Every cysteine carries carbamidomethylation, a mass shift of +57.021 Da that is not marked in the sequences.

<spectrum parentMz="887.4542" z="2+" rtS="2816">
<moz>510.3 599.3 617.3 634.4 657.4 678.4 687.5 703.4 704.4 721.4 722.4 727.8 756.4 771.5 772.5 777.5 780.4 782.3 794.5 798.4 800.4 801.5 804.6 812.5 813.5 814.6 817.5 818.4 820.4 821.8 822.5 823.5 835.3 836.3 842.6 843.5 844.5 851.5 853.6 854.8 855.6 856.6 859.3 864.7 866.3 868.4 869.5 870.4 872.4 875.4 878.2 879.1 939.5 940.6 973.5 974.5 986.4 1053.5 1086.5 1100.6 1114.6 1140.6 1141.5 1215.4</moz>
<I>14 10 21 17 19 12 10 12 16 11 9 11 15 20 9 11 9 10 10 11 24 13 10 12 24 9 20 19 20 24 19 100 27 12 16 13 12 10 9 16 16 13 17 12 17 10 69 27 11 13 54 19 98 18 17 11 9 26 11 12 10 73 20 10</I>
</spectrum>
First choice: GYVSNISNPANFHIQL
Reliability: probable
Calculated monoisotopic mass: 1772.8846 Da
Share of listed intensity explained: 39%
Backbone bonds with an ion: 8 of 15
Peptide ends: one end was not made by the enzyme
Identified fragments: 510.3: y4 | 617.3: b6-NH3 | 634.4: b6 | 657.4: y5 | 703.4: b7-H2O | 704.4: b7-NH3 | 721.4: b7 | 771.5: y6 | 772.5: y6 13C | 777.5: y14²⁺ | 817.5: b8-H2O | 842.6: y7 | 878.2: precursor-H2O²⁺ | 939.5: y8 | 940.6: y8 13C | 986.4: b10-NH3 | 1053.5: y9 | 1140.6: y10 | 1141.5: y10 13C

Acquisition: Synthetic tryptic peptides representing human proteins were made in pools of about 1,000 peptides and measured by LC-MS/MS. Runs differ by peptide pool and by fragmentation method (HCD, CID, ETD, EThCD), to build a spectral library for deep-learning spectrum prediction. Recorded for this sample: run type: standard; material: synthetic tryptic peptide pool. MS2 spectra: CID, acquired on Orbitrap Fusion ETD. Expect fragment mass errors of up to 0.5 m/z. Material: synthetic peptides.